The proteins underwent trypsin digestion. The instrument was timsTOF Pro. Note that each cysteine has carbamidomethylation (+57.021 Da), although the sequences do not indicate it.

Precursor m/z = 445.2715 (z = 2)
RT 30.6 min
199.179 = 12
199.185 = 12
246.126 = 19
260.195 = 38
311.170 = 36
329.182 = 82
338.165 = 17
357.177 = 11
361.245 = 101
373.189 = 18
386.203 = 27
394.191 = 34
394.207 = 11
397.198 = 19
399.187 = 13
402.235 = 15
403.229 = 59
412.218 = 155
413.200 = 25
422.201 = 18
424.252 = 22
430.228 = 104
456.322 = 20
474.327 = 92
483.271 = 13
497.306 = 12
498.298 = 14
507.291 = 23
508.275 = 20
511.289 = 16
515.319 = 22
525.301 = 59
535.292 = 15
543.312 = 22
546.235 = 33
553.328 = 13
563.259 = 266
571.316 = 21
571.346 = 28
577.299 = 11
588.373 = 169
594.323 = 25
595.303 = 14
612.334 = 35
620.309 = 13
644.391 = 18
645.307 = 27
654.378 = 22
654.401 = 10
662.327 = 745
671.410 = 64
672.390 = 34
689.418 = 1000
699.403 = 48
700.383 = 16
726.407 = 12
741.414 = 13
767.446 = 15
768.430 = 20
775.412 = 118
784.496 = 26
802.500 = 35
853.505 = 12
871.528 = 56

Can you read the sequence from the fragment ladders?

With a charge of 2+, the precursor at m/z 445.2715 amounts to 888.528 Da as a neutral molecule.

y ladder, starting at 19.018 for water plus a proton, read from the C-terminus:
y2 260.195: +241.177 = possibly K + L/I
y3 361.245: +101.050 = T
y4 474.327: +113.082 = L/I
y5 588.373: +114.046 = N
y6 689.418: +101.045 = T
y7 802.500: +113.082 = L/I
End of the y ladder to MH+: 87.04 = S

Together the steps give SLTNLT[241.177 Da], with each open stretch written as its mass. Any L could be I.

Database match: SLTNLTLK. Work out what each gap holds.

241.177: LK, 241.179 by calculation
The whole peptide comes to 888.528 Da, against 888.528 measured.

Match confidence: secure
Annotation: {"260.195": "y_2", "311.170": "internal LTN-H2O", "329.182": "internal LTN", "361.245": "y_3", "399.187": "b_4-NH3", "430.228": "internal TNLT", "456.322": "y_4-H2O", "474.327": "y_4", "511.289": "b_5-H2O", "571.346": "y_5-NH3", "588.373": "y_5", "612.334": "b_6-H2O", "671.410": "y_6-H2O", "672.390": "y_6-NH3", "689.418": "y_6", "726.407": "b_7-NH3", "784.496": "y_7-H2O", "802.500": "y_7"}
Likely interfering peptide: LIVCIDR, 2+, precursor 444.75. Ions: y_3 403.229, y_4 563.259, y_5 662.327, y_6 775.412